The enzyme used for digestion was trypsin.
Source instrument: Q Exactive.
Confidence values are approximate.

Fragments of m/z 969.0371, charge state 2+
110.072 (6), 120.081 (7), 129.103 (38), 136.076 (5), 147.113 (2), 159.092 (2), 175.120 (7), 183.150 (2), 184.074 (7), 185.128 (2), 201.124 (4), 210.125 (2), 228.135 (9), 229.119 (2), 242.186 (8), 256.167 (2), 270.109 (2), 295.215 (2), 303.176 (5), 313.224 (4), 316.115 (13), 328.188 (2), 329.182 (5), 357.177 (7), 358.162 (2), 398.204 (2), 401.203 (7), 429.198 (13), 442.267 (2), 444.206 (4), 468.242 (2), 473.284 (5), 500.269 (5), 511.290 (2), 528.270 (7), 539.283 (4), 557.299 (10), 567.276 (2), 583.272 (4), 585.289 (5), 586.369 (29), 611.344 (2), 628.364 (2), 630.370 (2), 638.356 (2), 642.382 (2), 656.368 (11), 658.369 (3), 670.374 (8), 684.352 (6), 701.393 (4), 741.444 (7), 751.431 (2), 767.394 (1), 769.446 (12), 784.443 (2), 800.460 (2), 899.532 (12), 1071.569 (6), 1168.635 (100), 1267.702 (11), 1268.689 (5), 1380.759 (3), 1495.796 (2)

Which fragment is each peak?
| m/z | ion |
|---|---|
| 175.120 | y1 +R |
| 303.176 | y3 +GA |
| 473.284 | y5 +AV |
| 586.369 | y6 +I |
| 701.393 | y7 +D |
| 800.460 | y8 +V |
| 899.532 | y9 +V |
| 1071.569 | y11 +GD |
| 1168.635 | y12 +P |
| 1267.702 | y13 +V |
| 1495.796 | y15 +DL |
| 242.186 | b2 +IK |
| 313.224 | b3 +A |
| 442.267 | b4 +E |
| 557.299 | b5 +D |
| 670.374 | b6 +L |
| 769.446 | b7 +V |
| 295.215 | b3-H2O |
| 539.283 | b5-H2O |
| 751.431 | b7-H2O |
| 642.382 | a6 |
| 185.128 | internal IA |
| 201.124 | internal DL-CO |
| 228.135 | internal AVG |
| 229.119 | internal DL |
| 270.109 | internal PGD |
| 316.115 | internal AED |
| 328.188 | internal DLV |
| 329.182 | internal KAE |
| 358.162 | internal EDL |
| 429.198 | internal AEDL |
| 444.206 | internal KAED |
| 468.242 | internal PGDVV |
| 583.272 | internal PGDVVD |

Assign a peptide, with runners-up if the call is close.
IKAEDLVPGDVVDIAVGAR
Certainty: very high

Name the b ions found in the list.
b2, b3, b4, b5, b6 and b7.